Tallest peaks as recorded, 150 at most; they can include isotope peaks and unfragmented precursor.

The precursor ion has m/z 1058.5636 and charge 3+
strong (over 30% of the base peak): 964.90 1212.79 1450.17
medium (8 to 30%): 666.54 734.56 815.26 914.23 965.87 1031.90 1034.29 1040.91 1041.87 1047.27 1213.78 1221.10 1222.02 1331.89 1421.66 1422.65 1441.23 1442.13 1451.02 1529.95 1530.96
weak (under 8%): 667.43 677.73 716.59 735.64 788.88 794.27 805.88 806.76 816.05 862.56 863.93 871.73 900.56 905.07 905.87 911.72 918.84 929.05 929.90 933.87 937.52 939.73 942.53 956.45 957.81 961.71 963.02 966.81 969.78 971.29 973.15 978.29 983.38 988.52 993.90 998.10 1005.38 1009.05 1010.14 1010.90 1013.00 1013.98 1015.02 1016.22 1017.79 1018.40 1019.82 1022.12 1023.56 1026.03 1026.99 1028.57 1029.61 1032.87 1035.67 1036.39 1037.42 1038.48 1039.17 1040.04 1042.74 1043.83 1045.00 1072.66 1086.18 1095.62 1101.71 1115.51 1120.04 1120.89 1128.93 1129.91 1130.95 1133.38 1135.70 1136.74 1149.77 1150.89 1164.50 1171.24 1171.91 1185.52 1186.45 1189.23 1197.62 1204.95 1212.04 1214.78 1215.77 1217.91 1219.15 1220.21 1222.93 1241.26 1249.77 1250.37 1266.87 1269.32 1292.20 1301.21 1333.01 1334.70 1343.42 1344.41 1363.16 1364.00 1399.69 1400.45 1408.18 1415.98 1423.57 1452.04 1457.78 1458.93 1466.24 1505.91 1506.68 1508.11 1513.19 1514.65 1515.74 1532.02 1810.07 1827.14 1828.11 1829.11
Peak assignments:
1421.66	b29 2+
1031.90	y11
1221.10	b24 2+
734.56	y8
735.64	y8 iso1
1032.87	y11 iso1
Hits: {"AISSLEGVVDHGLFLDM(ox)ATAVIIAGTSGVSVK": 0.90}
Mods: oxidation on M17; Theoretical neutral mass: 3172.6690 Da; Matched intensity: 7%; Residues whose order the peaks leave open: A1-V21, I22-A24, G25-V29, S30-K32

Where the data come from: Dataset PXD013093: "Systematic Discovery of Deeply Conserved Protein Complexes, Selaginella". The biological material was derived from Selaginella moellendorffii. Experimental condition: run type: fraction series; material: green tissue; extract: native protein extract, size exclusion chromatography; fraction: SEC fraction 05. Proteolysis: trypsin. Spectra from Orbitrap Fusion Lumos. Fragment masses are of low resolution, good to about 0.5 m/z.